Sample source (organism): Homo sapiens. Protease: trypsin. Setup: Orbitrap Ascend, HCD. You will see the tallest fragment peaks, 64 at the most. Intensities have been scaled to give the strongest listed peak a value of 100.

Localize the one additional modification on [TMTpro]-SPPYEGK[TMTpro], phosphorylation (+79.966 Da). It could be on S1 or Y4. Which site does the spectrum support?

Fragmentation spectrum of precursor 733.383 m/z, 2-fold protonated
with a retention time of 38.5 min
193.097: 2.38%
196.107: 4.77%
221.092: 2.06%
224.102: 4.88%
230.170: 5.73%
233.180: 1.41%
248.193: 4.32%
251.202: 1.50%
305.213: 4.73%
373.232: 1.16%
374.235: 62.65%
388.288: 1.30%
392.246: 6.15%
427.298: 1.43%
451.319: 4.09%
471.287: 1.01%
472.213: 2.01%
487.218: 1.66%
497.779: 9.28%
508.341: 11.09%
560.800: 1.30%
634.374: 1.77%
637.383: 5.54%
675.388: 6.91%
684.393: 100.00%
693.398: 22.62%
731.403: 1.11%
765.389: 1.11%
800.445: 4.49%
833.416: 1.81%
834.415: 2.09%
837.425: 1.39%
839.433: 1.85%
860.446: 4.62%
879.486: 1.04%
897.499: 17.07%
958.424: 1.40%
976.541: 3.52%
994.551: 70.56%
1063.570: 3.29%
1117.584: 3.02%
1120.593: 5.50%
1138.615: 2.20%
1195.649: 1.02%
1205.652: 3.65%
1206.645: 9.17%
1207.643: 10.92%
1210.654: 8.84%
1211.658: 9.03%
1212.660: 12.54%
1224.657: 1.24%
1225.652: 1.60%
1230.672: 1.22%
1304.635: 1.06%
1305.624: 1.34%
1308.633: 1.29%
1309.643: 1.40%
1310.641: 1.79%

The modification is placed on S1, which gives [TMTpro]-S[Phospho]PPYEGK[TMTpro]. Fits S1, not Y4: y6++ at 497.779, y5 at 897.499 and y6 at 994.551.

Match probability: 0.99
Assigned peaks: parent-H3PO4++ 684.393, y6 994.551, y5 897.499, y2 508.341, y6++ 497.779, y3 637.383, tag ion 305.213, b5-H3PO4 860.446, y4 800.445, y1 451.319, y6-H2O 976.541, b1 472.213, int PPYE 487.218, b5 958.424, b4-H3PO4 731.403, y5-H2O 879.486, b2-H3PO4 471.287